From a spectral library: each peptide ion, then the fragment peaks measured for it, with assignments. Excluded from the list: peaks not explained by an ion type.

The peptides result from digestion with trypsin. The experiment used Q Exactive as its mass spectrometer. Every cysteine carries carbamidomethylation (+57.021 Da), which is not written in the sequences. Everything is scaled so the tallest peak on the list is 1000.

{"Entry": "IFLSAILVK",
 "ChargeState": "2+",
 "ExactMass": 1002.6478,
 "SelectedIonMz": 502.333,
 "mzs": [120.081, 129.103, 130.086, 147.113, 173.129, 183.114, 185.165, 199.182, 201.124, 213.160, 227.176, 233.165, 246.181, 254.150, 261.159, 272.161, 298.213, 359.266, 385.243, 630.417, 743.501],
 "intensities": [1000, 47, 34, 175, 53, 66, 35, 28, 67, 54, 37, 611, 147, 169, 186, 300, 46, 62, 176, 70, 180],
 "label": ["F immonium", "y1-H2O", "y1-NH3", "y1", "int LS-CO", "int LS-H2O", "int LV-CO", "int IL-CO", "int LS", "int LV", "int IL", "a2", "y2", "int LSA-H2O", "b2", "int LSA", "int AIL", "y3", "int LSAI", "y6", "y7"]}
Confidence: 99%

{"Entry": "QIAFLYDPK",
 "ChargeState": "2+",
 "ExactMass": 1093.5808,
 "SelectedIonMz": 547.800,
 "mzs": [101.072, 101.108, 120.081, 129.103, 130.087, 136.076, 147.113, 191.118, 214.156, 219.114, 224.140, 225.122, 226.156, 227.139, 233.165, 242.150, 244.166, 261.160, 295.178, 296.159, 313.187, 332.197, 359.194, 392.181, 442.246, 522.254, 635.341, 782.406, 833.422, 853.446],
 "intensities": [93, 17, 547, 217, 73, 54, 207, 96, 241, 94, 70, 27, 156, 21, 57, 22, 1000, 38, 112, 35, 28, 53, 19, 44, 71, 34, 59, 17, 21, 29],
 "label": ["a1", "K immonium", "F immonium", "y1-H2O", "y1-NH3", "Y immonium", "y1", "int AF-CO", "a2", "int AF", "b2-H2O", "b2-NH3", "y2-H2O", "y2-NH3", "int FL-CO", "b2", "y2", "int FL", "b3-H2O", "b3-NH3", "b3", "int IAF", "y3", "int LYD", "b4-H2O", "y4", "y5", "y6", "b7-H2O", "y7"]}
Confidence: 99%

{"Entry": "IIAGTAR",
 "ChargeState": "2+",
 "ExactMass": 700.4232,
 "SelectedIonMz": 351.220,
 "mzs": [112.087, 129.066, 145.098, 157.134, 158.093, 173.093, 175.119, 185.129, 199.181, 212.104, 227.176, 229.130, 230.114, 246.157, 301.153, 330.178, 347.205, 387.199, 404.225, 457.252, 458.237, 475.264, 588.347],
 "intensities": [30, 12, 26, 31, 99, 28, 284, 18, 445, 87, 59, 114, 64, 19, 12, 35, 12, 42, 143, 33, 67, 1000, 223],
 "label": ["R-NH3 immonium", "int AG", "int TA-CO", "int IA-CO", "y1-NH3", "int TA", "y1", "int IA", "a2", "int AGT-H2O", "b2", "y2-NH3", "int AGT", "y2", "int AGTA", "y3-NH3", "y3", "y4-NH3", "y4", "y5-H2O", "y5-NH3", "y5", "y6"]}
Confidence: 99%

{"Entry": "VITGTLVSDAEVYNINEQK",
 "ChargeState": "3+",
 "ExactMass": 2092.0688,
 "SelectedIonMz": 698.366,
 "mzs": [101.071, 102.056, 129.103, 130.086, 136.076, 147.114, 159.076, 185.165, 187.072, 187.144, 197.129, 200.139, 201.088, 213.160, 215.139, 228.135, 242.115, 244.094, 257.161, 258.145, 260.125, 274.102, 275.173, 278.114, 314.209, 377.183, 386.203, 454.267, 472.279, 518.257, 567.353, 585.362, 631.342, 728.359, 745.385, 908.451],
 "intensities": [133, 286, 618, 202, 1000, 286, 97, 938, 63, 255, 64, 78, 82, 308, 75, 147, 256, 90, 96, 253, 87, 113, 68, 181, 59, 61, 210, 191, 169, 436, 82, 74, 174, 103, 264, 463],
 "label": ["Q immonium", "E immonium", "y1-H2O", "y1-NH3", "Y immonium", "y1", "int TG", "a2", "int DA", "int IT-CO", "int IT-H2O", "int NI-CO", "int AE", "b2", "int IT", "int NI", "int TGT-H2O", "int NE", "y2-H2O", "y2-NH3", "int TGT", "int SDA", "y2", "int YN", "b3", "int VYN", "y3-H2O", "b5-H2O", "b5", "y4", "b6-H2O", "b6", "y5", "y6-NH3", "y6", "y7"]}
Confidence: 99%